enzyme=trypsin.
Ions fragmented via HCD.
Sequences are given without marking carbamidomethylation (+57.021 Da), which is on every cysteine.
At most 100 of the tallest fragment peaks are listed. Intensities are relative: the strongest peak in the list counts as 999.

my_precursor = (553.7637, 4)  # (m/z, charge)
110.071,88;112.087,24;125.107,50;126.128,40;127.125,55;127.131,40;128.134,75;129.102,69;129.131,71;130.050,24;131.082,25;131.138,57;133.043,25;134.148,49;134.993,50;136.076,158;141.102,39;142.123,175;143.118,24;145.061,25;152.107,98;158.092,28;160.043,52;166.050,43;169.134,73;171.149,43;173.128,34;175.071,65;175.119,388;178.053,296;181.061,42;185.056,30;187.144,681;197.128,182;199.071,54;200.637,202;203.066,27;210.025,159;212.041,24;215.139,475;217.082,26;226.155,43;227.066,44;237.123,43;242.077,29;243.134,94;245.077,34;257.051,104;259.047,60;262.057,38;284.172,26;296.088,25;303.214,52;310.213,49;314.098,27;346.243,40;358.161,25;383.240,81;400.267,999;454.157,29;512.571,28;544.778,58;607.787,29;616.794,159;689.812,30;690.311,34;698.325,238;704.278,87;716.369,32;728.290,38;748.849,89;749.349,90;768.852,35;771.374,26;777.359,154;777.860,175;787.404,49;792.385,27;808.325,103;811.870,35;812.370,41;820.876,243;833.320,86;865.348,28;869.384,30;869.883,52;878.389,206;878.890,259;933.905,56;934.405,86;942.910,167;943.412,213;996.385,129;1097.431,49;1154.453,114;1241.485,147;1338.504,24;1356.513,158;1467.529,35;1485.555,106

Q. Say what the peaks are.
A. 175.119 -> y1 +R, 303.214 -> y2 +K, 400.267 -> y3 +P, 200.637 -> y3++, 716.369 -> y6 +SND, 787.404 -> y7 +A, 616.794 -> y10++ +ECR, 698.325 -> y11++ +Y, 777.359 -> y13++ +GT, 820.876 -> y14++ +S, 878.389 -> y15++ +D, 942.910 -> y16++ +E, 215.139 -> b2 +LT, 158.092 -> y1-NH3, 383.240 -> y3-NH3, 607.787 -> y10-H2O++, 689.812 -> y11-NH3++, 768.852 -> y13-NH3++, 811.870 -> y14-H2O++, 812.370 -> y14-NH3++, 869.384 -> y15-H2O++, 869.883 -> y15-NH3++, 933.905 -> y16-H2O++, 934.405 -> y16-NH3++, 197.128 -> b2-H2O, 310.213 -> b3-H2O, 187.144 -> a2, 145.061 -> internal-SG, 175.071 -> internal-DS-CO, 185.056 -> internal-DS-H2O, 203.066 -> internal-DS, 217.082 -> internal-ED-CO, 226.155 -> internal-PK, 227.066 -> internal-ED-H2O, 243.134 -> internal-LE, 245.077 -> internal-ED, 358.161 -> internal-LED, 112.087 -> immonium R-NH3, 133.043 -> immonium C(cam), 136.076 -> immonium Y, 690.311 -> y11-NH3++ isotope, 777.860 -> y13++ isotope, 878.890 -> y15++ isotope, 943.412 -> y16++ isotope

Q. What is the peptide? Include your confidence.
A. LTLEDSGTYECRASNDPKR (99%)

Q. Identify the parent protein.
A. Neuroplastin (Nptn, P97300, Mus musculus), residues 106 to 124.

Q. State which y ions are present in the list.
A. y1, y2, y3, y6, y7, y10, y11, y13, y14, y15 and y16.